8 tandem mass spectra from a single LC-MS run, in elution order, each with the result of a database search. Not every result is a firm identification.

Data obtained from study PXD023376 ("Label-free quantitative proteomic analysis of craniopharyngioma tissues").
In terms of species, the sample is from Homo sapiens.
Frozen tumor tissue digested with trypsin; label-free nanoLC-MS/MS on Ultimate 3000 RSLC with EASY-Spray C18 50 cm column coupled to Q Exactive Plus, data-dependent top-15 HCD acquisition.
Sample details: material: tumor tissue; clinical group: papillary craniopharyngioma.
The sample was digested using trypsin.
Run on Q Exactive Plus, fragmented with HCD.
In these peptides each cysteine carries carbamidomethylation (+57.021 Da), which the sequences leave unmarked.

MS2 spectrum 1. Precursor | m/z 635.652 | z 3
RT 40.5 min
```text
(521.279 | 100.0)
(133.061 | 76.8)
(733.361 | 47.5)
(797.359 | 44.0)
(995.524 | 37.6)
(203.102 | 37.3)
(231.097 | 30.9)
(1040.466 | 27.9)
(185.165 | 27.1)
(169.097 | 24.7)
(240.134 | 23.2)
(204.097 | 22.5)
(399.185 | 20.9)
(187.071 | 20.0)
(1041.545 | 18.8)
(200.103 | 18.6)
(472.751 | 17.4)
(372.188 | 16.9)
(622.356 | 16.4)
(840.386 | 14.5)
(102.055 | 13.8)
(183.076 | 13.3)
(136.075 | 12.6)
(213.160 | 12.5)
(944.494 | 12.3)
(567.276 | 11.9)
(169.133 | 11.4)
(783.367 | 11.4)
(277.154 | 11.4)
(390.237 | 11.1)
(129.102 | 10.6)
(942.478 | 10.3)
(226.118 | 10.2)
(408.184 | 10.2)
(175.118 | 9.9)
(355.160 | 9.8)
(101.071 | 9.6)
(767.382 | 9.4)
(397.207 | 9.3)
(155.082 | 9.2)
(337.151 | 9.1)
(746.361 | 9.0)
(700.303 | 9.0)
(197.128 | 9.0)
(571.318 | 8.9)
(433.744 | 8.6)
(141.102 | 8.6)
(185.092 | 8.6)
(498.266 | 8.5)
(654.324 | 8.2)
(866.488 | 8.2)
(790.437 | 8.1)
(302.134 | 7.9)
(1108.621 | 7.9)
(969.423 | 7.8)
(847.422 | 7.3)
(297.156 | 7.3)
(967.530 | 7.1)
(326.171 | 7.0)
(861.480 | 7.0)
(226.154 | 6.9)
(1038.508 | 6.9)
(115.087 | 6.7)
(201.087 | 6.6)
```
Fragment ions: y1 = 133.061, y2 = 204.097, y4 = 372.188, b2 = 200.103, b8 = 654.324, b9 = 783.367, b16++ = 767.382, y2-NH3 = 187.071, y4-NH3 = 355.160, b2-NH3 = 183.076, b4-NH3 = 337.151, b5-NH3 = 408.184, internal-GPA = 226.118, internal-PAA = 240.134, internal-GPAA = 297.156, internal-PVE = 326.171, internal-PVEA = 397.207, internal-PKPVEA = 622.356, imm. Q = 101.071, imm. E = 102.055
Best hit: AQGPAASAEEPKPVEAPAAN
Probability: 90%
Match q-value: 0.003
Source protein: Brain acid soluble protein 1 (BASP1, P80723)

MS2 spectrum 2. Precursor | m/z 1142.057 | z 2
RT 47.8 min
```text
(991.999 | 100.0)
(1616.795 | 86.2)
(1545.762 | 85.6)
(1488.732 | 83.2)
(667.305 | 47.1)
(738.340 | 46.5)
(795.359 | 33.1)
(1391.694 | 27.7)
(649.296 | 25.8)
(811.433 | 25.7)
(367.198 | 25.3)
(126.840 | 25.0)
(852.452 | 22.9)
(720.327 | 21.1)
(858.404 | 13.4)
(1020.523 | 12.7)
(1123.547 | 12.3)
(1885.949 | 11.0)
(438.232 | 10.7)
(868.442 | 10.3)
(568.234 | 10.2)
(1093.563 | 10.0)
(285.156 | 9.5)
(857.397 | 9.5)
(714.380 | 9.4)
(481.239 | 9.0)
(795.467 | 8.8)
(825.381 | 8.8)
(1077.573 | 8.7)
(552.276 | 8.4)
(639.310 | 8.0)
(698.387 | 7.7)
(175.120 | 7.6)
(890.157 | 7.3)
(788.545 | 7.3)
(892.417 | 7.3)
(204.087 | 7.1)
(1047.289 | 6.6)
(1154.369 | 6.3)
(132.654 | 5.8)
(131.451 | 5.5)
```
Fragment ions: y7 = 714.380, y8 = 811.433, y9 = 868.442, y12 = 1093.563, y16 = 1391.694, y17 = 1488.732, y18 = 1545.762, y19 = 1616.795, y22 = 1885.949, y23++ = 991.999, y24++ = 1020.523, b7 = 568.234, b8 = 667.305, b9 = 738.340, b10 = 795.359, b11 = 892.417, y15-NH3++ = 639.310, b8-H2O = 649.296, b9-H2O = 720.327, internal-QGV = 285.156, internal-PP(ox)GV = 367.198, internal-PP(ox)GVA = 438.232
Best hit: GEGGPP(ox)GVAGPPGGSGPAGPP(ox)GP(ox)QGVK
Probability: 15%
Not ruled out: GEGGPP(ox)GVAGPPGGSGPAGP(ox)P(ox)GPQGVK [10%]; GEGGPP(ox)GVAGPP(ox)GGSGPAGPP(ox)GPQGVK [5%]
The doubt is over which residue is modified.

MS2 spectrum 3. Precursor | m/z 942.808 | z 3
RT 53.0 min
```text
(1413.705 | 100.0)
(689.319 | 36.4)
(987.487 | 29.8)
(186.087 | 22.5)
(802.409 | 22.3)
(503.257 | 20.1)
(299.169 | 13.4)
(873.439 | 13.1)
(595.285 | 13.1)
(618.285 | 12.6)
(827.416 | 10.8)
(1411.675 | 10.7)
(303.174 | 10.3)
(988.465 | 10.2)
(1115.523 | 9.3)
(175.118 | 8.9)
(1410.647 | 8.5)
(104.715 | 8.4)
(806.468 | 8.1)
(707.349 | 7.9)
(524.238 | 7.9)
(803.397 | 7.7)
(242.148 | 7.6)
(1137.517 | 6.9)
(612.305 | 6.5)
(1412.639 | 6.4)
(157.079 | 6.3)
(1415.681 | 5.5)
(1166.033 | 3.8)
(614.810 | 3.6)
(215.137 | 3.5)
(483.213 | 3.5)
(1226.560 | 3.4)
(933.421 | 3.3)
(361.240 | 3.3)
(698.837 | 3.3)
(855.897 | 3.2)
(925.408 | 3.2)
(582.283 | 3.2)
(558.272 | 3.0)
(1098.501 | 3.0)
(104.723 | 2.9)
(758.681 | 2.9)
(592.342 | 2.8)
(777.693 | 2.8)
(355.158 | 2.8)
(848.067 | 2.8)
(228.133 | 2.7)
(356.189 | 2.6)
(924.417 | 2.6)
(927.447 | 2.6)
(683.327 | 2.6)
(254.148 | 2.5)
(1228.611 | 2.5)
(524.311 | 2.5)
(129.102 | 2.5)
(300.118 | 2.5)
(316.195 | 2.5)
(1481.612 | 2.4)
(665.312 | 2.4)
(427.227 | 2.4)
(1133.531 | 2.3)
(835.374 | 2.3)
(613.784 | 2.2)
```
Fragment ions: y1 = 175.118, y11 = 1410.647, b3 = 242.148, b4 = 299.169, b11 = 1115.523, b11++ = 558.272, b12 = 1228.611, b12++ = 614.810, y8-NH3++ = 524.238, b11-NH3 = 1098.501
Best hit: AAVGYSYSSKTLSVFQAMENRMLDR with an M+2 precursor
Probability: 60%

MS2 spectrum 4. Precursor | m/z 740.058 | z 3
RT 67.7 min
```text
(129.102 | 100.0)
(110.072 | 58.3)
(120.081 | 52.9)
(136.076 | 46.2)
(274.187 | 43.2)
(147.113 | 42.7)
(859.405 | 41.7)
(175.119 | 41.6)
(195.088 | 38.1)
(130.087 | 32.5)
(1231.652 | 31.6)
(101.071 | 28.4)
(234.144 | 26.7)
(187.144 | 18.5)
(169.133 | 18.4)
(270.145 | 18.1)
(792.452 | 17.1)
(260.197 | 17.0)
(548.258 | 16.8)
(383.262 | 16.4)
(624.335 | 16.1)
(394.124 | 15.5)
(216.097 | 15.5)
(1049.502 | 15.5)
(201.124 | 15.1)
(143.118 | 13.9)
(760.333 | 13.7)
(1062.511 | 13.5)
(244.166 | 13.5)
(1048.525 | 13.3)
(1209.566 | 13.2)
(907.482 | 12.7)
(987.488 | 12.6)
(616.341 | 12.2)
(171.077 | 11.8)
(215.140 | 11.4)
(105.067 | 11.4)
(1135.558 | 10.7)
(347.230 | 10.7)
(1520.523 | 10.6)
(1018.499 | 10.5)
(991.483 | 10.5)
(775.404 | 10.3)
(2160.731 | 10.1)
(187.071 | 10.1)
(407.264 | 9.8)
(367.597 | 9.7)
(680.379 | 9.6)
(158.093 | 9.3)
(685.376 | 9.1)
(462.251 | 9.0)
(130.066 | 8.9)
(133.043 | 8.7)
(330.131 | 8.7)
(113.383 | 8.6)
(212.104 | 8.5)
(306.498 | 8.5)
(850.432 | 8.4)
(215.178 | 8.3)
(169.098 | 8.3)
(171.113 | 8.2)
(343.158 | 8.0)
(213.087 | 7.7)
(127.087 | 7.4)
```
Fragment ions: y1 = 147.113, y2 = 260.197, y3 = 407.264, y7 = 792.452, y8 = 907.482, y11 = 1231.652, y11++ = 616.341, y12++ = 680.379, b2 = 195.088, b6 = 548.258, b8 = 760.333, b9 = 859.405, b10 = 987.488, y1-H2O = 129.102, y1-NH3 = 130.087, internal-GPG = 212.104, internal-VQN(deam) = 343.158, imm. Q = 101.071, imm. H = 110.072, imm. F = 120.081
Best hit: HGPGQAPDVKPVQN(deam)GSQLFIK
Probability: 98%
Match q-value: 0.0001
Source protein: Lysine-specific demethylase PHF2 (PHF2, O75151)

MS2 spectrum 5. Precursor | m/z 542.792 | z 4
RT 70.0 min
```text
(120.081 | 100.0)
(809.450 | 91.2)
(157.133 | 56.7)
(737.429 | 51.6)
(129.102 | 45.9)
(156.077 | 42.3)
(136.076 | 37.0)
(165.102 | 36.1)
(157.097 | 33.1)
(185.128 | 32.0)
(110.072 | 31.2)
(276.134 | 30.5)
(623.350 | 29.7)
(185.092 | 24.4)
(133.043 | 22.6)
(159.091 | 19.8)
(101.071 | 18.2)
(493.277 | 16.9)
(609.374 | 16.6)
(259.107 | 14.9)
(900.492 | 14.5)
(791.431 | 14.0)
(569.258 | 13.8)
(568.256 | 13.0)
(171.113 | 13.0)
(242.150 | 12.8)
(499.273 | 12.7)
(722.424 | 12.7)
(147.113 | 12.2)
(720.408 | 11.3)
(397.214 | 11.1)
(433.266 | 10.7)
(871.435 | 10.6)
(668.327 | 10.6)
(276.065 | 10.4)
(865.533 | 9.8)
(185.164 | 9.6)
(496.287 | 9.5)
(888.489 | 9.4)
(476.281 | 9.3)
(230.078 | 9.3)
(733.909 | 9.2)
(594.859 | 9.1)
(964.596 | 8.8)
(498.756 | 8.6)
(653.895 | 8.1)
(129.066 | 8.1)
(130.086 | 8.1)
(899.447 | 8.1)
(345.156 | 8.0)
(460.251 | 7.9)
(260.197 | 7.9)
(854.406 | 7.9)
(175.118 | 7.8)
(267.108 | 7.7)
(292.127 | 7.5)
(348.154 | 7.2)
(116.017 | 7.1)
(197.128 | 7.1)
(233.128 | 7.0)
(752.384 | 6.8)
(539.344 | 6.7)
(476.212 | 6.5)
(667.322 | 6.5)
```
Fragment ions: y1 = 147.113, y2 = 260.197, y7 = 737.429, y8 = 865.533, y8++ = 433.266, y9 = 964.596, y10++ = 539.344, y12++ = 653.895, y13++ = 733.909, y14++ = 791.431, y15++ = 871.435, b2 = 185.128, y1-H2O = 129.102, y1-NH3 = 130.086, y6-NH3 = 623.350, y7-NH3 = 720.408, y11-NH3++ = 594.859, a2 = 157.133, internal-LGA = 242.150, imm. Q = 101.071, imm. H = 110.072, imm. C(cam) = 133.043
Best hit: ALLGACDCTQIVKPSGVHLK with an M+1 precursor
Probability: 99%
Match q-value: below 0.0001
Source protein: Pseudokinase FAM20A (FAM20A, Q96MK3)

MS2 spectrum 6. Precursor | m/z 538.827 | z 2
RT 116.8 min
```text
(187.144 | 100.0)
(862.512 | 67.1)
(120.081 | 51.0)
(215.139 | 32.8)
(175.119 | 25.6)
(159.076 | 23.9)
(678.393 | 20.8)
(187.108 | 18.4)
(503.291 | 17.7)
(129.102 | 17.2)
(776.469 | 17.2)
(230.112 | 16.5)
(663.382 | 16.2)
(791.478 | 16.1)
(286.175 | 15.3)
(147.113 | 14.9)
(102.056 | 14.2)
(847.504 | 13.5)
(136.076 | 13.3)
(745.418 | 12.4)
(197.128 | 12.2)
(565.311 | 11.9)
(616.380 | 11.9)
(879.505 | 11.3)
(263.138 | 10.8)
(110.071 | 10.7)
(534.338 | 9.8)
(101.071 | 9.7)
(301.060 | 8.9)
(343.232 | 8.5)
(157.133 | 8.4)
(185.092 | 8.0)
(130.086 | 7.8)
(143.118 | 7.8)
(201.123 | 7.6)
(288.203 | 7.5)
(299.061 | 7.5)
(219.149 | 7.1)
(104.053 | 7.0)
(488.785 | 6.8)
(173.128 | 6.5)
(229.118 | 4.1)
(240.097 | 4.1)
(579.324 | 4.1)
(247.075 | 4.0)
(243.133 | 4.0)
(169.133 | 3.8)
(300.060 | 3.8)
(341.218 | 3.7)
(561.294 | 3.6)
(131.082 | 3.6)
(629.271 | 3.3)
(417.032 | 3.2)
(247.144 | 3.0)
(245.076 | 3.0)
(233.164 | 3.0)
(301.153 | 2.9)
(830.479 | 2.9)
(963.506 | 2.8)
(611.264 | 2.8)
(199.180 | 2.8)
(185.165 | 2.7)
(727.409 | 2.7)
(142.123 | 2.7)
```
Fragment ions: y1 = 175.119, y4 = 565.311, y5 = 678.393, y6 = 791.478, y7 = 862.512, b2 = 215.139, b3 = 286.175, b2-H2O = 197.128, a2 = 187.144, internal-LLN = 341.218, imm. Y = 136.076
Best hit: TIALLNIYR
Probability: 98%
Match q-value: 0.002
Source protein: Splicing factor U2AF 35 kDa subunit (U2AF1, Q01081)

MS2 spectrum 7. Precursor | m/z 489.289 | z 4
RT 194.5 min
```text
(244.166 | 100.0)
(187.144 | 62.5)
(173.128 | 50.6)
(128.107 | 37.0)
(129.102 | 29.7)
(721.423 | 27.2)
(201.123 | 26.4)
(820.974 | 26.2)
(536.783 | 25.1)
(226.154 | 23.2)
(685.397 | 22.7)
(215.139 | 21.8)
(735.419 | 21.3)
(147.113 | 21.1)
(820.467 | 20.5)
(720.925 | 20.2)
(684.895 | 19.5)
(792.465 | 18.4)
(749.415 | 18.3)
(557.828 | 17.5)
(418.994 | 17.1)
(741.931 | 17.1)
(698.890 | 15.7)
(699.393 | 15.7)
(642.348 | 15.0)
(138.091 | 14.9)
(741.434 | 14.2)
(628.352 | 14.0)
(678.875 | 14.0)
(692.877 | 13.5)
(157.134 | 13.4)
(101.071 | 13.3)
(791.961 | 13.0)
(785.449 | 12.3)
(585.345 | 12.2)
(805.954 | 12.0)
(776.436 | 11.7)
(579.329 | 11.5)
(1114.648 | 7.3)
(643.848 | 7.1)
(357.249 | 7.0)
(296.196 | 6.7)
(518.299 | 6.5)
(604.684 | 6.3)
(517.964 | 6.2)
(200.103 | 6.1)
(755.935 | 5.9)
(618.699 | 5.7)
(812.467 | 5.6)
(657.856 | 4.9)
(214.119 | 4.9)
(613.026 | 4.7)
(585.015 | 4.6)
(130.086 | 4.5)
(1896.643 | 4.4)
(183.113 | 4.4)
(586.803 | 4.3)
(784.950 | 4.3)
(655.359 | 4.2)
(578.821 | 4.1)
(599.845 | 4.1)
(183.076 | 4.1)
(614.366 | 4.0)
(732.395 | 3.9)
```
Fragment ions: y1 = 147.113, y12++ = 628.352, y13++ = 684.895, y14++ = 735.419, y15++ = 791.961, y16++ = 820.467, y17+++ = 585.015, y1-H2O = 129.102, y1-NH3 = 130.086, b2-NH3 = 183.113, b3-NH3 = 296.196, y17+++ isotope = 585.345, y13++ isotope = 685.397, y15++ isotope = 792.465, y16++ isotope = 820.974
Best hit: KALGITLIKGIDEGPEGLK with an M+2 precursor
Probability: 90%
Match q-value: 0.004
Source protein: Glycerol-3-phosphate dehydrogenase 1-like protein (GPD1L, Q8N335)

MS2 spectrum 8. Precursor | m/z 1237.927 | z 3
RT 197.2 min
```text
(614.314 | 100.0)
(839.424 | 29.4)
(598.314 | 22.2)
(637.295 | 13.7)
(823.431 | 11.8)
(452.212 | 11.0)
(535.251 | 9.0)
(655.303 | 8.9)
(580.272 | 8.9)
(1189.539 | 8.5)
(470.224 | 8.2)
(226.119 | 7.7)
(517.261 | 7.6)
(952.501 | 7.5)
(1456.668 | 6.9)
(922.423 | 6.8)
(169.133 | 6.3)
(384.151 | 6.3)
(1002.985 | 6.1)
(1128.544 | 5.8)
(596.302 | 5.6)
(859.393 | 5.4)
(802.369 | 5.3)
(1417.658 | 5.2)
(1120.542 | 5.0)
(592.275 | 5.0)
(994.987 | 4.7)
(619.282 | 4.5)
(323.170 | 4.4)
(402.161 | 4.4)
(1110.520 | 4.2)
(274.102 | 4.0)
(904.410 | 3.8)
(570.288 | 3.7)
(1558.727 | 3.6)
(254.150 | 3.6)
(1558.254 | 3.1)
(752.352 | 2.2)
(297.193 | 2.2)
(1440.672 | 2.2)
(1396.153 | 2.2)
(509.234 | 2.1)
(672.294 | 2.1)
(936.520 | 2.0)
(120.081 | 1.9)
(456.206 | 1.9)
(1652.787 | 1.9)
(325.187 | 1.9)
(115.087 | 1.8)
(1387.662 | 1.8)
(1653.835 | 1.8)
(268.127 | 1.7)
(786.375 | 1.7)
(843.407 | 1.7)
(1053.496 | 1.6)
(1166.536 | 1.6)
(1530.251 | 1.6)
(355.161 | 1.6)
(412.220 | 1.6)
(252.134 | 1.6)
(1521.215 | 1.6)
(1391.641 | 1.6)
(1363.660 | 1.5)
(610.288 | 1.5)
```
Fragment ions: y4 = 517.261, y5 = 614.314, y7 = 839.424, y8 = 952.501, y14 = 1652.787, y18++ = 1002.985, y21++ = 1128.544, b3 = 274.102, b5 = 402.161, b8 = 655.303, b9 = 752.352, b11 = 922.423, b14 = 1189.539, b17 = 1456.668, y5-H2O = 596.302, b5-H2O = 384.151, b7-H2O = 580.272, b8-H2O = 637.295, b11-H2O = 904.410, internal-PQ = 226.119, internal-GPP = 252.134, internal-GPV = 254.150, internal-GPP(ox) = 268.127, internal-PQP = 323.170, internal-AGPV = 325.187, internal-PP(ox)GPP(ox)G = 535.251, imm. F = 120.081
Best hit: TGDAGPVGPP(ox)GPP(ox)GPP(ox)GPPGPPSAGFDFSFLPQPP(ox)QEK
Probability: 35%